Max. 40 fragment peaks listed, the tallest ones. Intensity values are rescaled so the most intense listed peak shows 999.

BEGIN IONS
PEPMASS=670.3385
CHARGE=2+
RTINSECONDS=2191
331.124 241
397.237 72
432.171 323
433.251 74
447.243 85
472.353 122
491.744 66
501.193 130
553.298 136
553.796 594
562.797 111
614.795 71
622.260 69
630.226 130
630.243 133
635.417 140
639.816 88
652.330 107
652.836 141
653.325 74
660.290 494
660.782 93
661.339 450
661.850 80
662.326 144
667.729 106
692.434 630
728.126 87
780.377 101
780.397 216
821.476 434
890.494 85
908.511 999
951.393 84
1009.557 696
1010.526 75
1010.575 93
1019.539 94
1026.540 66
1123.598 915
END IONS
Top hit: SENTSEGYLVIK (secure)
Modifications: none | Theoretical neutral mass: 1338.6667 Da | Error: -3.2 ppm | Source protein: Glutamyl-tRNA(Gln) amidotransferase subunit D (gatD, A0ABY6HUC2) | Protein positions: 50-61 | Precursor neutral mass: 1338.662 Da
Annotated peaks:
* 331.124 = b3
* 432.171 = b4
* 472.353 = y4
* 501.193 = b5-H2O
* 553.298 = y10-H2O(2+)
* 553.796 = y10-NH3(2+)
* 630.243 = b6-H2O
* 635.417 = y5
* 661.339 = precursor-H2O(2+)
* 692.434 = y6
* 821.476 = y7
* 890.494 = y8-H2O
* 908.511 = y8
* 1009.557 = y9
* 1123.598 = y10

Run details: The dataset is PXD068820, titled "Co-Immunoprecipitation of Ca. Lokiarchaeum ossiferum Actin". Biological source: Candidatus Lokiarchaeum ossiferum. Conditions of this sample: material: formaldehyde-crosslinked cell lysate; treatment: anti-Lokiactin antibody pull-down; extract: immunoprecipitation, on-bead digest. The sample was digested using trypsin. Instrument: timsTOF HT.